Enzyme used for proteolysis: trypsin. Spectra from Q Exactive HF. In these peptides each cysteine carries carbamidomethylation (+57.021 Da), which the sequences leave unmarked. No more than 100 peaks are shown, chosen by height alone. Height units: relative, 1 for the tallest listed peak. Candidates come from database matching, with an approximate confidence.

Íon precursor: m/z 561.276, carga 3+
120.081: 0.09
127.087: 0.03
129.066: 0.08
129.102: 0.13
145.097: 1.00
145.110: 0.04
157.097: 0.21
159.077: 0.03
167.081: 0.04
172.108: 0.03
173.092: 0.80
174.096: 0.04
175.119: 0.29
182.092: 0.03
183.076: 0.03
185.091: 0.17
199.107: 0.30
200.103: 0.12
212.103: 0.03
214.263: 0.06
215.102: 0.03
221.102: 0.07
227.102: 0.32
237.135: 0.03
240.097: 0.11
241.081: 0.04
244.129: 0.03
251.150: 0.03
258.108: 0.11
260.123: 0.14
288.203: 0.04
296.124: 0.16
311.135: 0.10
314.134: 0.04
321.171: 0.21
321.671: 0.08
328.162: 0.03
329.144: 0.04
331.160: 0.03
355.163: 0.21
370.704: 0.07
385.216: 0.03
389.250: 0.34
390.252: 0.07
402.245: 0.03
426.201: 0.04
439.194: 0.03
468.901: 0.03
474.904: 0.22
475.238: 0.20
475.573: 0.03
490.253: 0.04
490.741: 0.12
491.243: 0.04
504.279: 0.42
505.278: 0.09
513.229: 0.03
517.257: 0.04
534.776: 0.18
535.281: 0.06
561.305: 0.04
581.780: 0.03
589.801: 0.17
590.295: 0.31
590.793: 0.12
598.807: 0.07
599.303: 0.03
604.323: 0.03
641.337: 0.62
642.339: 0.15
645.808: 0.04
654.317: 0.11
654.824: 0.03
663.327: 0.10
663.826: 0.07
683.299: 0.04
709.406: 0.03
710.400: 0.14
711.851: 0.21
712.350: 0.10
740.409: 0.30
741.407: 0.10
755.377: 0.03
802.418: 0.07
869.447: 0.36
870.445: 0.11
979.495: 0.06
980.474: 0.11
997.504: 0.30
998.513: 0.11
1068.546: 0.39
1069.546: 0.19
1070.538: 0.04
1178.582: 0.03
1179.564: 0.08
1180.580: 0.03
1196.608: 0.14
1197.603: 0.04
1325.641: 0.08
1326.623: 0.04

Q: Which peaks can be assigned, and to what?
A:
175.119  y1+
288.203  y2+
389.250  y3+
504.279  y4+
641.337  y5+
321.171  y5++
740.409  y6+
370.704  y6++
869.447  y7+
997.504  y8+
1068.546  y9+
534.776  y9++
1196.608  y10+
598.807  y10++
1325.641  y11+
663.327  y11++
711.851  y12++
474.904  y12+++
755.377  y13++
173.092  b2+
260.123  b3+
244.129  y4-NH3++
979.495  y8-H2O+
980.474  y8-NH3+
490.253  y8-H2O++
490.741  y8-NH3++
1178.582  y10-H2O+
1179.564  y10-NH3+
589.801  y10-H2O++
590.295  y10-NH3++
654.317  y11-H2O++
145.097  a2+
157.097  int(SP-CO)
159.077  int(AS)
167.081  int(SP-H2O)
172.108  int(QA-CO)
185.091  int(SP)
199.107  int(PE-CO)
200.103  int(QA)
227.102  int(PE)
237.135  int(VH)
240.097  int(EQ-H2O)
258.108  int(EQ)
296.124  int(SPE-H2O)
311.135  int(EQA-H2O)
314.134  int(SPE)
328.162  int(QAQ)
329.144  int(EQA)
355.163  int(PEQ)
426.201  int(PEQA)
683.299  int(PEQAQE)
174.096  b2+ isotope
321.671  y5++ isotope
390.252  y3+ isotope
475.238  y12+++ isotope
475.573  y12+++ 2nd isotope
491.243  y8-NH3++ isotope
505.278  y4+ isotope
535.281  y9++ isotope
590.793  y10-NH3++ isotope
599.303  y10++ isotope
642.339  y5+ isotope
654.824  y11-H2O++ isotope
663.826  y11++ isotope
712.350  y12++ isotope
741.407  y6+ isotope
870.445  y7+ isotope
998.513  y8+ isotope
1069.546  y9+ isotope
1197.603  y10+ isotope

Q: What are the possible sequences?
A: TASPEQAQEVHDTLR, 0.99